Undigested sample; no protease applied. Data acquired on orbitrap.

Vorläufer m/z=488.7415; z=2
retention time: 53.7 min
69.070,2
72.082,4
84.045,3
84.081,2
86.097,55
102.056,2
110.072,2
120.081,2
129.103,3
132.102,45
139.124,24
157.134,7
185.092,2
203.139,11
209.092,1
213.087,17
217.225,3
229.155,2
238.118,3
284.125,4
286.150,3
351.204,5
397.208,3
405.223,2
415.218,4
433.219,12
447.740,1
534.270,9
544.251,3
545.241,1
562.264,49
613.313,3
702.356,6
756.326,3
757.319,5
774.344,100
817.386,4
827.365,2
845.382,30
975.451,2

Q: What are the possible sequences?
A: REFEPDAI (prob. 99%)

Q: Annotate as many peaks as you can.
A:
132.10 → y1
203.14 → y2
415.22 → y4
286.15 → b2
433.22 → b3
562.26 → b4
774.34 → b6
845.38 → b7
397.21 → y4-18
545.24 → b4-17
756.33 → b6-18
757.32 → b6-17
827.37 → b7-18
405.22 → a3
534.27 → a4
817.39 → a7
185.09 → PD-28 internal
213.09 → PD internal
284.13 → PDA internal
84.05 → imm. E-18
86.10 → imm. L/I
102.06 → imm. E
120.08 → imm. F

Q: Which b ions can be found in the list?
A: b2, b3, b4, b6 and b7.